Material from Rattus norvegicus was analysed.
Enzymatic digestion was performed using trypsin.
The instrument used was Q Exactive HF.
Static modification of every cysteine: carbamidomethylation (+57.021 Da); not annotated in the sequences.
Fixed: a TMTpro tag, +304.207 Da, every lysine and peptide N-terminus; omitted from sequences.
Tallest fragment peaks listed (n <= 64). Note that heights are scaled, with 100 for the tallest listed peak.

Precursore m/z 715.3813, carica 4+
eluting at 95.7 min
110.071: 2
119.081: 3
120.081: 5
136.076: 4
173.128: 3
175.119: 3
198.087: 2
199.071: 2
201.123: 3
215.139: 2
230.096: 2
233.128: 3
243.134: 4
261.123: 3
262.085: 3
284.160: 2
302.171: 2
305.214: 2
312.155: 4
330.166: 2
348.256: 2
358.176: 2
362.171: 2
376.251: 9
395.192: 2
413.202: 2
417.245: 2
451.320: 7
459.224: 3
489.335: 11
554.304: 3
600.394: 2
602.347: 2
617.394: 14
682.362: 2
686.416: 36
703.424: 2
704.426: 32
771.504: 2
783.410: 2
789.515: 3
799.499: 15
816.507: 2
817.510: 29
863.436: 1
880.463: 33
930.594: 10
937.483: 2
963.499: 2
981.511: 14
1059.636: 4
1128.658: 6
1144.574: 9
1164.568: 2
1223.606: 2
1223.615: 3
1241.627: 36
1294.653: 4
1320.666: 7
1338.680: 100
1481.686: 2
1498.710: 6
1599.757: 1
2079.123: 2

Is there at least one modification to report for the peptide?
No modifications to list.

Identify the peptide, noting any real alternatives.
ALQSLLESLTCPPYTPTQHLER
Match confidence: confident, 99%

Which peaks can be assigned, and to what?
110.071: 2 imm. H
119.081: 3 ?
120.081: 5 ?
136.076: 4 imm. Y
173.128: 3 internal SL-28
175.119: 3 y1
198.087: 2 ?
199.071: 2 ?
201.123: 3 internal SL
215.139: 2 internal LT
230.096: 2 ?
233.128: 3 internal PY-28
243.134: 4 internal LE
261.123: 3 internal PY
262.085: 3 internal TC
284.160: 2 internal SLT-18
302.171: 2 internal SLT
305.214: 2 tag ion
312.155: 4 internal LES-18
330.166: 2 internal LES
348.256: 2 a1
358.176: 2 internal PPY
362.171: 2 internal PYT
376.251: 9 b1
395.192: 2 ?
413.202: 2 ?
417.245: 2 y3
451.320: 7 ?
459.224: 3 internal PPYT
489.335: 11 b2
554.304: 3 y4
600.394: 2 ?
602.347: 2 ?
617.394: 14 b3
682.362: 2 y5
686.416: 36 b4-18
703.424: 2 ?
704.426: 32 b4
771.504: 2 ?
783.410: 2 y6
789.515: 3 a5
799.499: 15 b5-18
816.507: 2 ?
817.510: 29 b5
863.436: 1 y7-17
880.463: 33 y7
930.594: 10 b6
937.483: 2 ?
963.499: 2 y8-18
981.511: 14 y8
1059.636: 4 b7
1128.658: 6 b8-18
1144.574: 9 y9
1164.568: 2 ?
1223.606: 2 ?
1223.615: 3 y10-18
1241.627: 36 y10
1294.653: 4 ?
1320.666: 7 y11-18
1338.680: 100 y11
1481.686: 2 y12-17
1498.710: 6 y12
1599.757: 1 y13
2079.123: 2 ?

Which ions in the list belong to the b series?
b1, b2, b3, b4, b5, b6 and b7.

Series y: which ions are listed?
y1, y3, y4, y5, y6, y7, y8, y9, y10, y11, y12 and y13.

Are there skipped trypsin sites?
No, none.